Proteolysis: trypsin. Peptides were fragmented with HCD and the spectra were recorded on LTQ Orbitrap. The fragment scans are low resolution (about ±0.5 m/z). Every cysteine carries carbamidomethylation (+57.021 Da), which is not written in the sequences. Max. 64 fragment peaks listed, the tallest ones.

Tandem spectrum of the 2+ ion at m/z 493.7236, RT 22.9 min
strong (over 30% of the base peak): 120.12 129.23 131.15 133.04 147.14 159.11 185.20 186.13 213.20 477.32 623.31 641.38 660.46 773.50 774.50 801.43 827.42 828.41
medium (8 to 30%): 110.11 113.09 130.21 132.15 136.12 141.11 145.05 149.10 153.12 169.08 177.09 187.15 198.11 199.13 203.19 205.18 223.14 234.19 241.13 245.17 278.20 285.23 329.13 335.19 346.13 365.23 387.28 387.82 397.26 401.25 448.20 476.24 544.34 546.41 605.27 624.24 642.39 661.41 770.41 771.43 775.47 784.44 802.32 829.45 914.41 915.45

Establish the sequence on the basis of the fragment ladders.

The precursor has m/z 493.7236 and charge 2+, which gives a neutral mass of 985.433 Da.

y-ion ladder, read starting at the C-terminus, from H2O plus a proton (19.018):
y1 147.14: +128.12 = K/Q
y2 234.19: +87.05 = S
y3 397.26: +163.07 = Y
y4 544.34: +147.08 = F
y5 641.38: +97.04 = P
y6 801.43: +160.05 = C(+57.02)
y7 915.45: +114.02 = N
What is left from the last y ion to MH+: 70.99 = A

The peptide assignment is ANCPFYSK, for which the calculated mass is 985.433 Da. Telling K from Q takes more than these masses.

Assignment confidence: 99%
Matched peaks: immonium F 120.12 | y1-H2O 129.23 | immonium Y 136.12 | y1 147.14 | b2-NH3 169.08 | y2 234.19 | b3-NH3 329.13 | b3 346.13 | y3 397.26 | y6^2+ 401.25 | y4 544.34 | y5 641.38 | y5 iso1 642.39 | y6 801.43 | y6 iso1 802.32 | y7 915.45